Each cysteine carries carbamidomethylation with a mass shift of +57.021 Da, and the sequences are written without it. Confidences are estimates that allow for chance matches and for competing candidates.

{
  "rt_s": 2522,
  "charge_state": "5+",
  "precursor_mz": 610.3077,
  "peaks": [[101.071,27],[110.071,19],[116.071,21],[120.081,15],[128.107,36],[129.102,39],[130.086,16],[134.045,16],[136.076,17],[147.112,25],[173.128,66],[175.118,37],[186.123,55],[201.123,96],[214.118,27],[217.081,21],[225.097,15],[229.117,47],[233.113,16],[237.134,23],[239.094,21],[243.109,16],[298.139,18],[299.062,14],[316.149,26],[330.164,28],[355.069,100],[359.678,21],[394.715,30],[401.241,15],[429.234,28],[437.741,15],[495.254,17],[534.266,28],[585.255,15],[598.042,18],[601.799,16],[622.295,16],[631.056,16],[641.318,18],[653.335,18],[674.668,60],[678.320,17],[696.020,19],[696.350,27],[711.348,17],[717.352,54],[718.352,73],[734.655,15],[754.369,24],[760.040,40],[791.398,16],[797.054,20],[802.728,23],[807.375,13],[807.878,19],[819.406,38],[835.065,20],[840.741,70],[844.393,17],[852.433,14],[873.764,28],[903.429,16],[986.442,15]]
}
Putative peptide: VTDLVNQQQTLEEKM[+15.9949]REDRDSLVER
Est. probability: 0.99
Other candidates: n/a
Mods: oxidation on M15
Monoisotopic mass: 3046.4989 Da
Explained intensity: 37%
Protein match: Outer dense fiber protein 2 (ODF2, Q5BJF6)
Location: 469-493
Residues the ladder does not order: V1-T2, T10-K14, M15-E17, R19-E24
Assigned peaks: 101.071 -> imm Q; 173.128 -> a2; 175.118 -> y1; 201.123 -> b2; 298.139 -> b3-H2O; 316.149 -> b3; 330.164 -> int. TDL; 401.241 -> a4; 429.234 -> b4; 437.741 -> y7^2; 495.254 -> y8^2; 674.668 -> y16^3; 711.348 -> y11^2; 717.352 -> y17^3; 760.040 -> y18^3; 802.728 -> y19^3; 840.741 -> y20^3; 873.764 -> y21^3

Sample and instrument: Material from Homo sapiens was analysed. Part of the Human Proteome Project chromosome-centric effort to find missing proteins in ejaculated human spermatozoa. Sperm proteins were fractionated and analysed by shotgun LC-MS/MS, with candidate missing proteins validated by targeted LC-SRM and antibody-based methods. Sample details: material: ejaculated spermatozoa. Enzyme: trypsin. Fragmentation was carried out by HCD.